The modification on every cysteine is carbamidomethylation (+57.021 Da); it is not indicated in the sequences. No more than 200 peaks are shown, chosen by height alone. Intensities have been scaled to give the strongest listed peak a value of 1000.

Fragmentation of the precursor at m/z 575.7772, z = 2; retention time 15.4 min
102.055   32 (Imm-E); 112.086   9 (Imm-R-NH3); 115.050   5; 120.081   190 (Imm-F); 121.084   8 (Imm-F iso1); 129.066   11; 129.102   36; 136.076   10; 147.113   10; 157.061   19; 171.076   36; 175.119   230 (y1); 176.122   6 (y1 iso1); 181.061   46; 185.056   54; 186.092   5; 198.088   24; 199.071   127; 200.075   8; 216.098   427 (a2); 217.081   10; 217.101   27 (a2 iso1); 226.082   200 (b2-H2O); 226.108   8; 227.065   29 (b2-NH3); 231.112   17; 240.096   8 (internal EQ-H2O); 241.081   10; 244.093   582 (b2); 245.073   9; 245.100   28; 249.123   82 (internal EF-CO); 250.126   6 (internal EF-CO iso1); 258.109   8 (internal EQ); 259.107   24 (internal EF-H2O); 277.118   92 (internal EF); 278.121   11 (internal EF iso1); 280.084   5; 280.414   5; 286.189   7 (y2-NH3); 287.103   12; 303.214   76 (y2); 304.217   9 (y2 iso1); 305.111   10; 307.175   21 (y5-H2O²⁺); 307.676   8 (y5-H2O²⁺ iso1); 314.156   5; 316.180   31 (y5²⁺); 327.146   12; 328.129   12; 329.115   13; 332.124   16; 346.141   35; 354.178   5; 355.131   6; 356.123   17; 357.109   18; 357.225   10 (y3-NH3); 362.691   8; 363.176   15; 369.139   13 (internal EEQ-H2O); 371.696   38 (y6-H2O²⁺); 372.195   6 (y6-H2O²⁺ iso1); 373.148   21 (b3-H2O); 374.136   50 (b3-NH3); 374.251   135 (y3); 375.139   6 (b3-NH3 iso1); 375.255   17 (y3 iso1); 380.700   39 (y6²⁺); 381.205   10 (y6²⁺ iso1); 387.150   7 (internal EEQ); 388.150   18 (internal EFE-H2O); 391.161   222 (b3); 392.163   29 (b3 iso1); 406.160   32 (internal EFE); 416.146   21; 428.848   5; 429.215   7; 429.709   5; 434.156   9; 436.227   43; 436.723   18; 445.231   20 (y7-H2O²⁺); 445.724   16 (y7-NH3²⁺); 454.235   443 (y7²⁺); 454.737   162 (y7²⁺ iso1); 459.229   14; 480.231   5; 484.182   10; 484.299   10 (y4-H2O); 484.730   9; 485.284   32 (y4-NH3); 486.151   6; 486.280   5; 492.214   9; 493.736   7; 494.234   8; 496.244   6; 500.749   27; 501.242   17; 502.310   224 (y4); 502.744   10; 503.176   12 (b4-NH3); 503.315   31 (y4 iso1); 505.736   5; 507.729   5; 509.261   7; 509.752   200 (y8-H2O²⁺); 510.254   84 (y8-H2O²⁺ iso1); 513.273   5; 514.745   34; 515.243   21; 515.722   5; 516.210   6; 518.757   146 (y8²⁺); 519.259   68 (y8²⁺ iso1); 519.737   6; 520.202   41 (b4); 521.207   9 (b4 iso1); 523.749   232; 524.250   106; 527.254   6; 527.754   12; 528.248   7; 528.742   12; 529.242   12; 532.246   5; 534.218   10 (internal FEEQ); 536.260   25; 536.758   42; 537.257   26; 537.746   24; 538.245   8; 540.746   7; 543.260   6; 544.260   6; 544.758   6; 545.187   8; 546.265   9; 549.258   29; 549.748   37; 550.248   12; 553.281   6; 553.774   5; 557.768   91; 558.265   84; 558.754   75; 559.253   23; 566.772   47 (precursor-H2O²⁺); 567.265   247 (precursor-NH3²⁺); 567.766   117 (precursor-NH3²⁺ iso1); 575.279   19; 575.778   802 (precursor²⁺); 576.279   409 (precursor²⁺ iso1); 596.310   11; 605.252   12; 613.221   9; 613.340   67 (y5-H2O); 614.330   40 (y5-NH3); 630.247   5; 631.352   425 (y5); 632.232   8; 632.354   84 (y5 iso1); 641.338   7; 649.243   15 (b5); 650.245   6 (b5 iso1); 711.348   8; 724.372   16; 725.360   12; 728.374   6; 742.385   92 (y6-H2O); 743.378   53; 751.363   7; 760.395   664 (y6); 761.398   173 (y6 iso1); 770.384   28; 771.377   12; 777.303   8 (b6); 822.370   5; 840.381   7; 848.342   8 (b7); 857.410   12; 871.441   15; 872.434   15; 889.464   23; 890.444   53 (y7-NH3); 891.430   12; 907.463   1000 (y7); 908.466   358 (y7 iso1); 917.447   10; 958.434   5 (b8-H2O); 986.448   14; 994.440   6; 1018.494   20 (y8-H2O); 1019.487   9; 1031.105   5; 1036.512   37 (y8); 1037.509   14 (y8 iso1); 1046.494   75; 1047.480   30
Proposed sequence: NEFEEQAKR
Match confidence: confident
Modified residues: none
Elemental formula: C48H75N15O18
Precursor error: -1.4 ppm
Intensity explained: 79%
Residues the ladder does not order: none

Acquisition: Sample details: run type: standard. MS/MS fragmentation: HCD. Sample: chemically synthesised peptides.